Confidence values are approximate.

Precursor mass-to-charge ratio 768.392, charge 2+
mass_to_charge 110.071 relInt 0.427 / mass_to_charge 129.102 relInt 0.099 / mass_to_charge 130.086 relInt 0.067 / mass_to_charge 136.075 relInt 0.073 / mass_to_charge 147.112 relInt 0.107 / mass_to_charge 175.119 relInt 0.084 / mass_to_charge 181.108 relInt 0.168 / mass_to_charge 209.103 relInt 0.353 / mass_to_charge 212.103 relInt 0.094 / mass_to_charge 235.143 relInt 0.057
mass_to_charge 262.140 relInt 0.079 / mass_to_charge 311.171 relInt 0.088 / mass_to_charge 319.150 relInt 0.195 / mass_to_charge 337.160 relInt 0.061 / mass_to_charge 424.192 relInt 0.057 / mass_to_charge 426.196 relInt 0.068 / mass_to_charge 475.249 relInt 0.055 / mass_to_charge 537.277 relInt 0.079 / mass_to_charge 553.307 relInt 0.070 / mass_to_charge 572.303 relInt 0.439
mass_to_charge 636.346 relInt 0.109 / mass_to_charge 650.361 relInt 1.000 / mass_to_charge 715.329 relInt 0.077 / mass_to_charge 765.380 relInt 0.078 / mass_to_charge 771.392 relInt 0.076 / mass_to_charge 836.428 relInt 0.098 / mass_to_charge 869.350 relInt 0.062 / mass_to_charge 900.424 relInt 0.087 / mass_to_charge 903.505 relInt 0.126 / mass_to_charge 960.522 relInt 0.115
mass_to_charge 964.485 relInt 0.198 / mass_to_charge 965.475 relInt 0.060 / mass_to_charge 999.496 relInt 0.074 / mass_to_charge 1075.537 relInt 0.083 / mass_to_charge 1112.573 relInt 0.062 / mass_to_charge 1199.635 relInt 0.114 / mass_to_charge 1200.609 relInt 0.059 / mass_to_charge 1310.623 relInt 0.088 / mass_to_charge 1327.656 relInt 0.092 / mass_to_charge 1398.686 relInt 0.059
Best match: HAQSLVEAQPNVDK (0.99)
Explained intensity: 63%
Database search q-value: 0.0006
Protein match: 2-oxoglutarate dehydrogenase complex component E1 (Ogdh, Q60597)
Residues: 109-122
Protein's organism: Mus musculus
Termini: one end was not made by the enzyme
Order not shown by the fragments: H1-A2, N11-V12
Annotation: y5 = 572.303, imm(H) = 110.071, b2 = 209.103, b9 = 964.485, b3-H2O = 319.150, a2 = 181.108, y11 = 1199.635, b6 = 636.346, y1 = 147.112, y1-H2O = 129.102, b8 = 836.428, int. PN = 212.103, y12 = 1327.656, int. PNV = 311.171, y8 = 900.424, y2 = 262.140, b5 = 537.277, b7 = 765.380, y7 = 771.392, y9 = 999.496, int. EAQP = 426.196, y1-NH3 = 130.086, y10 = 1112.573, b3 = 337.160, b4 = 424.192, y4 = 475.249

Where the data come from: Biological source: Mus musculus. Conditions of this sample: genotype: wild type. Enzymatic digestion was performed using trypsin. Fragment spectra were generated by HCD and measured on Q Exactive Plus.